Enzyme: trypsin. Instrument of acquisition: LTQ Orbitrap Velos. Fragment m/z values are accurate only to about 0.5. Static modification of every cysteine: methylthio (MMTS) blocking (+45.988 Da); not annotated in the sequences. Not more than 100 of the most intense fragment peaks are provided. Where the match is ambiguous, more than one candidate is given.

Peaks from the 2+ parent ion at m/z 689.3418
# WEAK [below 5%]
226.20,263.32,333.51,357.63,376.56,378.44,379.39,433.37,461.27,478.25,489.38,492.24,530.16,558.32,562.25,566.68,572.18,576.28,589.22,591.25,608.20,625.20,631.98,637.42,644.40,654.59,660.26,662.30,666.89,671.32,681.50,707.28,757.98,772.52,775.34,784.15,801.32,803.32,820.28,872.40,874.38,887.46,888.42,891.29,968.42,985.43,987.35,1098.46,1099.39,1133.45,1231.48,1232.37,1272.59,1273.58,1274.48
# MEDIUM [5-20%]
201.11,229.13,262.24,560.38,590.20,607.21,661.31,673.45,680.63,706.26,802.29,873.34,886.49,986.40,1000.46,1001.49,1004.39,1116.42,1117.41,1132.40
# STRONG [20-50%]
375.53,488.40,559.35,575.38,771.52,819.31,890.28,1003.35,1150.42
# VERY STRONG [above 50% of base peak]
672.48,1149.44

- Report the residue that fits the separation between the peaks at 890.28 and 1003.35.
  The separation is 113.07, consistent with leucine or isoleucine (L/I) at residue mass 113.08.

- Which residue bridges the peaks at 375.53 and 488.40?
  The distance between the peaks is 112.87, which fits the residue mass of leucine or isoleucine (L/I), 113.08.

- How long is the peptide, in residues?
  The peptide has 12 residues.

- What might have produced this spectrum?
  DICNDVLALLDK (0.99)

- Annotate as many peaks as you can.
  201.11 (a2), 229.13 (b2), 262.24 (y2), 375.53 (y3), 376.56 (y3 13C), 488.40 (y4), 489.38 (y4 13C), 492.24 (b4), 559.35 (y5), 560.38 (y5 13C), 575.38 (y10++), 589.22 (b5-H2O), 590.20 (b5-NH3), 591.25 (b5-NH3 13C), 607.21 (b5), 608.20 (b5 13C), 672.48 (y6), 673.45 (y6 13C), 680.63 (p-H2O++), 706.26 (b6), 707.28 (b6 13C), 771.52 (y7), 772.52 (y7 13C), 801.32 (b7-H2O), 802.29 (b7-NH3), 803.32 (b7-NH3 13C), 819.31 (b7), 820.28 (b7 13C), 872.40 (b8-H2O), 873.34 (b8-NH3), 874.38 (b8-NH3 13C), 886.49 (y8), 887.46 (y8 13C), 890.28 (b8), 891.29 (b8 13C), 985.43 (b9-H2O), 986.40 (b9-NH3), 987.35 (b9-NH3 13C), 1000.46 (y9), 1001.49 (y9 13C), 1003.35 (b9), 1004.39 (b9 13C), 1098.46 (b10-H2O), 1099.39 (b10-NH3), 1116.42 (b10), 1117.41 (b10 13C), 1132.40 (y10-NH3), 1133.45 (y10-NH3 13C), 1149.44 (y10), 1150.42 (y10 13C), 1231.48 (b11), 1232.37 (b11 13C)

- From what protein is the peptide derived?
  14-3-3 protein zeta (BEMITA_LOCUS724, A0A7S5HG63), residues 94 to 105.

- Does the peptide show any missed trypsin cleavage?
  Zero.

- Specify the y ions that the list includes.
  y2, y3, y4, y5, y6, y7, y8, y9 and y10.